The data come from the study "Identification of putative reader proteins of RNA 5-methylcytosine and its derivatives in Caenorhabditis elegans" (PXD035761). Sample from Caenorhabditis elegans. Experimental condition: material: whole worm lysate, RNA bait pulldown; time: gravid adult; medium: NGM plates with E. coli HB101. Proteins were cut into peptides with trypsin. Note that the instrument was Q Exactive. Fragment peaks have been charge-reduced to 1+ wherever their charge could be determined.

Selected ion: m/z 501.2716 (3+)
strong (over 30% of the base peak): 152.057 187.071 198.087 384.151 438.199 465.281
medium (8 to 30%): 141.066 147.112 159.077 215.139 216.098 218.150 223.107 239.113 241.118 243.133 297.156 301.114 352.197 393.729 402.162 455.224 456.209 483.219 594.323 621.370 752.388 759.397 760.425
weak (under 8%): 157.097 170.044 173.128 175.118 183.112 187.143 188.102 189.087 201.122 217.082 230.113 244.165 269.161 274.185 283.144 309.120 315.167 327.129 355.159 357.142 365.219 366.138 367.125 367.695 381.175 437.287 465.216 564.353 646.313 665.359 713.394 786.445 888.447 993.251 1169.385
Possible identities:
1. HTLLVGESATQFAK, almost certain
Modified residues: none; Calculated mass: 1500.7936 Da; Share of listed intensity explained: 17%; Bond coverage: 11 of 13; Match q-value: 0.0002; Protein's organism: Caenorhabditis elegans; Neutral mass: 1500.793 Da; Order not shown by the fragments: H1-T2, T10-Q11
Annotated peaks:
y1: 147.11
y3^2+: 183.11
y2-NH3: 201.12
y2: 218.15
b2: 239.11
b3: 352.20
y3: 365.22
y7-H2O^2+: 367.70
a4: 437.29
b4: 465.28
b5: 564.35
y5: 594.32
b6: 621.37
y6: 665.36
y7: 752.39